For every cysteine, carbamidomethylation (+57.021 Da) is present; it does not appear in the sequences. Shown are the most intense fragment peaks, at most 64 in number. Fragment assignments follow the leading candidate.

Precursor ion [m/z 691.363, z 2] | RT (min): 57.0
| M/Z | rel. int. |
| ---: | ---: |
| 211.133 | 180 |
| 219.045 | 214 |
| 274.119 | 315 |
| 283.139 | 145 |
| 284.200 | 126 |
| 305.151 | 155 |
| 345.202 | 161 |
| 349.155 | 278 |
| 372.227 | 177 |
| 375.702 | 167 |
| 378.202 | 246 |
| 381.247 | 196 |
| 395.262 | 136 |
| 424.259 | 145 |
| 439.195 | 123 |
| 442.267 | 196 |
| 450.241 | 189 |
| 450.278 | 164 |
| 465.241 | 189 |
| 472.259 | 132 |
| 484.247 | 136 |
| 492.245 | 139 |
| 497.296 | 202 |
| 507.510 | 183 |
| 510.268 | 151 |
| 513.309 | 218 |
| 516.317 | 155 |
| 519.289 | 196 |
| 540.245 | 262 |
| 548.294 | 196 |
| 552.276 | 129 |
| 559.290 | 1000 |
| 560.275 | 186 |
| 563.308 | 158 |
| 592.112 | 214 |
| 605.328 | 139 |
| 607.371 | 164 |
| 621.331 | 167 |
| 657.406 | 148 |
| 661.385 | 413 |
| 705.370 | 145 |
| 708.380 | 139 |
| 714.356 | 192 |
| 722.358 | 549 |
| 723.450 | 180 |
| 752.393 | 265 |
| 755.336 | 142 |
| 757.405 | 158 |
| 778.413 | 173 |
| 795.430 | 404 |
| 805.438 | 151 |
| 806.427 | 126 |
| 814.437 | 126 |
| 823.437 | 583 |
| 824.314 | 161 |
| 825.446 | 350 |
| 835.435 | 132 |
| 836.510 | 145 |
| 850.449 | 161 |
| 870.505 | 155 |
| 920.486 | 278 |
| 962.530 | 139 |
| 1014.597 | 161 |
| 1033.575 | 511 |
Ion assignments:
y3	349.155
y5	559.290
y6	722.358
b3	284.200
b5	442.267
b6	513.309
b8	823.437
b9	920.486
b10	1033.575
b5-H2O	424.259
b8-H2O	805.438
Top hit: AVLTGAFYPILCG
Assignment confidence: high
Mods: only the fixed ones; Formula: C65H100N14O17S; Explained intensity: 29%; Cleavages seen: 7 of 12; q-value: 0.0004; From protein: Elongation factor G (fusA, B8H414); Species: Caulobacter vibrioides; Precursor neutral mass: 1380.711 Da; Peptide ends: one end was not made by the enzyme

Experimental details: Derived from Caulobacter vibrioides NA1000. Experimental condition: strain: NA1000; medium: PYE. Peptides were generated by digestion with trypsin. MS used: timsTOF Pro.